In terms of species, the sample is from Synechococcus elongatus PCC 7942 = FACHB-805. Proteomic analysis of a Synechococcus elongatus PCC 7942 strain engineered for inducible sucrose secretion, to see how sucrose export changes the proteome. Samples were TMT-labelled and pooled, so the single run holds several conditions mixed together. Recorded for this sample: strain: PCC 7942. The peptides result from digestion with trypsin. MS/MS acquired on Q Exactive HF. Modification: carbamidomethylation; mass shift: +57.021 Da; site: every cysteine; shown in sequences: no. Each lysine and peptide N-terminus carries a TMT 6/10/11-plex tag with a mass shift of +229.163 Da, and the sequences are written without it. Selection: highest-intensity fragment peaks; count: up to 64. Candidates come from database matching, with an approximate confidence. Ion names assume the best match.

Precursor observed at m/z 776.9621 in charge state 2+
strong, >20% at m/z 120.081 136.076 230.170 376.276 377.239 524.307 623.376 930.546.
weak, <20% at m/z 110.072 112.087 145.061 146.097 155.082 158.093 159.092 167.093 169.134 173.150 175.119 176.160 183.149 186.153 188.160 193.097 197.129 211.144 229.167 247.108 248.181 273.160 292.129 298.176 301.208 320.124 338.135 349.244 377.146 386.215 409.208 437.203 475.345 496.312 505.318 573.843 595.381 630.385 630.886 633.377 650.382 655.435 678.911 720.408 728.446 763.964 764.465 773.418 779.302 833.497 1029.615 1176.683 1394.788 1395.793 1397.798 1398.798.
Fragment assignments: 376.276 -> y1 | 505.318 -> y2 | 633.377 -> y3 | 720.408 -> y4 | 930.546 -> y6 | 1029.615 -> y7 | 1176.683 -> y8 | 377.239 -> b1 | 524.307 -> b2 | 623.376 -> b3 | 349.244 -> a1 | 496.312 -> a2 | 595.381 -> a3 | 169.134 -> int VP-28 | 183.149 -> int PL-28 | 197.129 -> int VP | 211.144 -> int PL | 298.176 -> int PLS | 120.081 -> imm(F) | 230.170 -> tag ion
Best hit: FFVPLSQEK - 99%
Elemental formula: C69[13C]8H119N13[15N]2O18 | Precursor error: +1.9 ppm | Bonds covered: 7 of 8 | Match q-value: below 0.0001 | Neutral mass: 1551.910 Da | Order taken from the database: P4-L5